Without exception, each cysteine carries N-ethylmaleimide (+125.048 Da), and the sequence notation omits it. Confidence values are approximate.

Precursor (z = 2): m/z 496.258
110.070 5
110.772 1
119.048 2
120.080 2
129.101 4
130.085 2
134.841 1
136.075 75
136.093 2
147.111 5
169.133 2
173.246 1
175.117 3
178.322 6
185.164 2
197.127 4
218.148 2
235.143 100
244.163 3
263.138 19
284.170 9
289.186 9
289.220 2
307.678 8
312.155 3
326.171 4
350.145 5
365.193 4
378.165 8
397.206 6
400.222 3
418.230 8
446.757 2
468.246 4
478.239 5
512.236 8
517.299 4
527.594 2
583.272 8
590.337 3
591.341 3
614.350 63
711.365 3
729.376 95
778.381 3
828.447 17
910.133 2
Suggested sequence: YVDPVEAAK, high
Mods: none | Formula: C45H70N10O15 | Cleavages seen: 8 of 8 | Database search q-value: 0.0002 | Measured neutral mass: 990.501 Da | Order not fixed by the main ion series: none
Ions assigned: y1-H2O 129.101, y1-NH3 130.085, imm Y 136.075, y1 147.111, PV-CO internal 169.133, PV internal 197.127, y2 218.148, a2 235.143, b2 263.138, y3 289.186, y6(2+) 307.678, VDP internal 312.155, PVE internal 326.171, y7(2+) 365.193, b3 378.165, PVEA internal 397.206, y4-H2O 400.222, y4 418.230, PVEAA internal 468.246, y5 517.299, y6 614.350, y7-H2O 711.365, y7 729.376, y8 828.447

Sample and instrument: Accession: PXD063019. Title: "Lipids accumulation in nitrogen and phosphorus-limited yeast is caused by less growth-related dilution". The study's record names Yarrowia lipolytica and Rhodotorula toruloides. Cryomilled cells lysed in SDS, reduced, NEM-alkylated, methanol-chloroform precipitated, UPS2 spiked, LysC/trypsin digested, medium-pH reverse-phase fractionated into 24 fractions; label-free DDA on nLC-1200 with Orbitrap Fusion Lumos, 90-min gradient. Sample conditions: strain: IFO0880; material: cells; method: label-free data-dependent acquisition, Orbitrap Fusion Lumos. enzyme=trypsin. Fragment ions were generated by HCD.